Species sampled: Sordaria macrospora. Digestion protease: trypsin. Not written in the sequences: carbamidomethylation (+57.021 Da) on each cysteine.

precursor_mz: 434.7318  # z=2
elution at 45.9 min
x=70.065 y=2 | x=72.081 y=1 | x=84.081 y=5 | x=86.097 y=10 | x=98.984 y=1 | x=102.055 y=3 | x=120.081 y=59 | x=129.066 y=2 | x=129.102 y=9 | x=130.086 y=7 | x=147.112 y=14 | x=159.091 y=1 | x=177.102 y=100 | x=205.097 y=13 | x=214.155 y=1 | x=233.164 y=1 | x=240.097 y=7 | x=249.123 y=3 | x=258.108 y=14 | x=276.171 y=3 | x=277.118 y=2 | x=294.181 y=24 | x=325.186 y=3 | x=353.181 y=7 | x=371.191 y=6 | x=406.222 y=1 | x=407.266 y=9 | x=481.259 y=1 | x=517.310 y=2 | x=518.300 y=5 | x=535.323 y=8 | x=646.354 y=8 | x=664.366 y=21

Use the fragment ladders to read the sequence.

The neutral mass calculated from the precursor m/z 434.7318 and charge 2+ is 867.449 Da.

y ions in order from the C-terminus, measured from water plus a proton (19.018):
y1 147.112: +128.094 = K
y2 294.181: +147.069 = F
y3 407.266: +113.085 = L/I
y4 535.323: +128.057 = Q
y5 664.366: +129.043 = E
From the last y ion to the intact peptide (MH+): 204.09 = a gap that fits F + G (order open)

Result: <204.09>EQLFK, incomplete where a mass is shown. Each L may be isoleucine.

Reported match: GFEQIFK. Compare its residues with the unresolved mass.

- GF: calculated 204.090, observed 204.09
The whole peptide comes to 867.449 Da, against 867.449 measured.

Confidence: 99%
Interpreted peaks:
ion	m/z
a2	177.10
Imm-F	120.08
y2	294.18
y5	664.37
y1	147.11
internal EQ	258.11
b2	205.10
Imm-L/I	86.10
y1-H2O	129.10
y3	407.27
y5-H2O	646.35
y4	535.32
y1-NH3	130.09
internal EQI-H2O	353.18
internal EQ-H2O	240.10
internal EQI	371.19
y4-NH3	518.30
Imm-K-NH3	84.08
internal FE-CO	249.12
Imm-E	102.06
y2-H2O	276.17
y4-H2O	517.31
internal FE	277.12
y6²⁺	406.22